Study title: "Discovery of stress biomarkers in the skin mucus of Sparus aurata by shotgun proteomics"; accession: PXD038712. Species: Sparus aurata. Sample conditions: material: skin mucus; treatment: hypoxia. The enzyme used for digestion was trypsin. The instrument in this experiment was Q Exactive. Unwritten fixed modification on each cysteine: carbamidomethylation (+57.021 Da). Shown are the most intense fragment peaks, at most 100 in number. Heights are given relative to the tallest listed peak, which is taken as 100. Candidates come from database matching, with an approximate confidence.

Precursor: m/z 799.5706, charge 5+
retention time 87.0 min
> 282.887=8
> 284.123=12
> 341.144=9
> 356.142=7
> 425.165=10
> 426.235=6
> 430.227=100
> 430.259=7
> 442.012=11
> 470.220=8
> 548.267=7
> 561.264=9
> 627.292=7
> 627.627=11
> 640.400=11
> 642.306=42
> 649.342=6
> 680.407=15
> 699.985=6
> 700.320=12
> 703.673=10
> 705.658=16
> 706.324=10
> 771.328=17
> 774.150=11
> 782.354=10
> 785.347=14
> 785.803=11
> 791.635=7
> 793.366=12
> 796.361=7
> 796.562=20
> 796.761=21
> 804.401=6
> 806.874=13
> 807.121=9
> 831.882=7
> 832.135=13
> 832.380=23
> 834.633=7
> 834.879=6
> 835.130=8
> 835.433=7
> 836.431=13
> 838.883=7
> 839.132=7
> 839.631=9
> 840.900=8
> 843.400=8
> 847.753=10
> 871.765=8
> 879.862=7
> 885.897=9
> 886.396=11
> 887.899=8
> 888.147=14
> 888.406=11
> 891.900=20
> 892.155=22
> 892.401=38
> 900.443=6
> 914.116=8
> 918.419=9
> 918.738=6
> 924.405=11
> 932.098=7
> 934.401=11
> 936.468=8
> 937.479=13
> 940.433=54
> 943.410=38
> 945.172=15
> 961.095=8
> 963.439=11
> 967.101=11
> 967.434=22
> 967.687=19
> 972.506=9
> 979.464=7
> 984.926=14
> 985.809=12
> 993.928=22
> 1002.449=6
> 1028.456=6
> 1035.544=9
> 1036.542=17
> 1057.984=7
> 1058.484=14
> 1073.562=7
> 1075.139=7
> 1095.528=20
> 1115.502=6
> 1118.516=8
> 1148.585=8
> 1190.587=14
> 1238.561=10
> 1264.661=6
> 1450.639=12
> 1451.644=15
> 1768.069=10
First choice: KPEDWDDRAKIDDADDTKPEEWDKPENIPDPDAK [90%]
Modifications: none | Precursor error: -0.5 ppm | Matched intensity: 45% | Residues the ladder does not order: K1-D4, W5-D6, D7-K10, I11-D15, E20-D23, P25-I28, P29-D30, P31-K34
Fragment ions:
430.227 y4
940.433 y16^2
642.306 y6
892.401 y15^2 13C
943.410 b16^2
993.928 b17^2
967.434 b24^3 13C
1095.528 y10
891.900 y15^2
771.328 b6
705.658 b18^3
785.347 PEEWDK internal
984.926 b17-18^2
1058.484 b18^2 13C
284.123 PDA internal
886.396 b15^2 13C
934.401 b16-18^2
627.627 y16^3 13C
924.405 b23^3
967.101 b24^3
425.165 PDPD internal
703.673 y18^3
918.419 y24^3
341.144 PEN internal
885.897 b15^2
470.220 b4
548.267 y10^2
356.142 PEE internal
627.292 y16^3
1057.984 b18^2